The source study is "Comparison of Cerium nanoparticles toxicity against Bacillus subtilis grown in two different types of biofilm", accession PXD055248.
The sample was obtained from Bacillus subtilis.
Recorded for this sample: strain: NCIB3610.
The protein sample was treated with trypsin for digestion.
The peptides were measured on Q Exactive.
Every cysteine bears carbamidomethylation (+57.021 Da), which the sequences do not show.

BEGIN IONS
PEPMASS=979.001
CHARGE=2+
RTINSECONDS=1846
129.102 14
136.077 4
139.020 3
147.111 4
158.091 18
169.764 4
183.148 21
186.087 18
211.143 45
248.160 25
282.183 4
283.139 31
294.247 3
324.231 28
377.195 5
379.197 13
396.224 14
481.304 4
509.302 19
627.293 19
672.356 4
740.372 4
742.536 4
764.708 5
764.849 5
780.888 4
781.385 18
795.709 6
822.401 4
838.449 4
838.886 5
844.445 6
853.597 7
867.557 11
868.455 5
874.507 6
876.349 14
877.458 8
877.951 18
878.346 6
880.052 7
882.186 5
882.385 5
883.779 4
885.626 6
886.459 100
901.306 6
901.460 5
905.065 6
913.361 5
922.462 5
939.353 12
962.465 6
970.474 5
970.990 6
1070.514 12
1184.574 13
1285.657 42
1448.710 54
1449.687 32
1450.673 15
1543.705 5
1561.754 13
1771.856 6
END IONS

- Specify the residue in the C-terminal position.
  Lysine, K.

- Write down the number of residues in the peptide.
  A total of 17 residues.

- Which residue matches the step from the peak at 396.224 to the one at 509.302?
  A difference of 113.078 is observed; it matches leucine or isoleucine (L/I), residue mass 113.084.

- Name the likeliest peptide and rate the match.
  NAPLLYTNSDKLSYETK
Assignment confidence: very strong
Next best: none

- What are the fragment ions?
  y1-H2O (129.102) | imm(Y) (136.077) | y1 (147.111) | a2 (158.091) | internal PL-CO (183.148) | b2 (186.087) | internal PL (211.143) | y2 (248.160) | b3 (283.139) | b4-NH3 (379.197) | b4 (396.224) | b5 (509.302) | y5 (627.293) | y6 (740.372) | y13^2+ (781.385) | y15-H2O^2+ (877.458) | y15-NH3^2+ (877.951) | y15^2+ (886.459) | parent-NH3^2+ (970.474) | y10 (1184.574) | y12 (1448.710) | y13 (1561.754)